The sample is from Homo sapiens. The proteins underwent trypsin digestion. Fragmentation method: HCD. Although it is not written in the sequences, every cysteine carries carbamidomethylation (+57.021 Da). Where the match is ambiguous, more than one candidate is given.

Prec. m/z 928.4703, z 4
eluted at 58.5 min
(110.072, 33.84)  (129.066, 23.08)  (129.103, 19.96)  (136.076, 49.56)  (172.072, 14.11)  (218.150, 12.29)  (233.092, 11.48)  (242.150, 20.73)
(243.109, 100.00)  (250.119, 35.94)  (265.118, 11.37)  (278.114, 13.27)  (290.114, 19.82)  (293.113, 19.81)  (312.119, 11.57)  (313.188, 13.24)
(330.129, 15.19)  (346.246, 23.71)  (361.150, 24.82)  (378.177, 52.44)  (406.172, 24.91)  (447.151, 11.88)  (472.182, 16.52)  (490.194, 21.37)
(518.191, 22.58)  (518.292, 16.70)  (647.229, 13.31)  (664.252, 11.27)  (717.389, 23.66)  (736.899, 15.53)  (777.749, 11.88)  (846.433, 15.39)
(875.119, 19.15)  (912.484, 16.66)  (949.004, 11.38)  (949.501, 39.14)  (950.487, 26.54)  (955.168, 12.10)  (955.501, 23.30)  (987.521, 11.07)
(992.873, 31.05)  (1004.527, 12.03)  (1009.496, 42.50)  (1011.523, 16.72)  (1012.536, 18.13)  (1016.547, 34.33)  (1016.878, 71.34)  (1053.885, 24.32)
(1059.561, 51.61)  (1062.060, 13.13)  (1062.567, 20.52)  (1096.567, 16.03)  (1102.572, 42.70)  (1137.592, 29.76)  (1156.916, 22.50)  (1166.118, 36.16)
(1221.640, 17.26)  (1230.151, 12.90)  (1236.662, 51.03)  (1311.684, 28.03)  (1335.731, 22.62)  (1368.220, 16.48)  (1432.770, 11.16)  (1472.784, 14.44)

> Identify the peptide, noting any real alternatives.
AGNYEEALQLYQHAVQYFLHVVKYEAQGDKAK (99%)

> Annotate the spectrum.
218.150	y2
346.246	y3
518.292	y5
717.389	y7
846.433	y8
1009.496	y9
1137.592	y10
1236.662	y11
1335.731	y12
1472.784	y13
736.899	y13++
1012.536	y17++
1062.060	y18++
1166.118	y20++
777.749	y20+++
1230.151	y21++
1311.684	y22++
1368.220	y23++
912.484	y23+++
955.168	y24+++
992.873	y25+++
1016.547	y26+++
1059.561	y27+++
1102.572	y28+++
1156.916	y29+++
129.066	b2
243.109	b3
406.172	b4
664.252	b6
129.103	y1-H2O
1221.640	y21-NH3++
518.191	b5-NH3
647.229	b6-NH3
378.177	a4
172.072	internal-GN
242.150	internal-LQ
250.119	internal-NY-CO
265.118	internal-YE-CO
278.114	internal-NY
293.113	internal-YE
312.119	internal-EEA-H2O
313.188	internal-ALQ
330.129	internal-EEA
110.072	imm H
136.076	imm Y
955.501	y24+++ iso1
1016.878	y26+++ iso1
1062.567	y18++ iso1